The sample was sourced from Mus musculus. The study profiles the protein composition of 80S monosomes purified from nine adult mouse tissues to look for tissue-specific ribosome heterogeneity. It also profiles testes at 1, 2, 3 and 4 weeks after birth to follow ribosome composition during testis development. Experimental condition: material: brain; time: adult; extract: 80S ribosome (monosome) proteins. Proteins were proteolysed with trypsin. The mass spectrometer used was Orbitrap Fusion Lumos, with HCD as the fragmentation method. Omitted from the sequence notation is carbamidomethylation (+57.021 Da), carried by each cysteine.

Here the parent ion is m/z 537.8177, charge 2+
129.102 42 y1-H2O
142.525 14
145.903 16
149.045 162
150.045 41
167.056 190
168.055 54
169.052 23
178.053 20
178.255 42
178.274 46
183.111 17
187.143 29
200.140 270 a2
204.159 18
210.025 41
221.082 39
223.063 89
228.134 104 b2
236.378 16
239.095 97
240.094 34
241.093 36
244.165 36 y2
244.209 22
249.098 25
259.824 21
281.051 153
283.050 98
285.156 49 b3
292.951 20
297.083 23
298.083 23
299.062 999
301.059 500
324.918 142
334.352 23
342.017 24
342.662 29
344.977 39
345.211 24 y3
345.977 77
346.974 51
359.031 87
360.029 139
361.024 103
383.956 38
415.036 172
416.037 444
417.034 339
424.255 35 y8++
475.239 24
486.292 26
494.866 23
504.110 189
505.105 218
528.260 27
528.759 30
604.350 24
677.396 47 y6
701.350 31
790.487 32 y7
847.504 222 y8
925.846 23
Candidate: NIGLGFKTPK (prob. 90%)
Mods: none
Precursor error: -2.3 ppm
Intensity explained: 14%
Residues the ladder does not order: N1-I2, G5-K7, P9-K10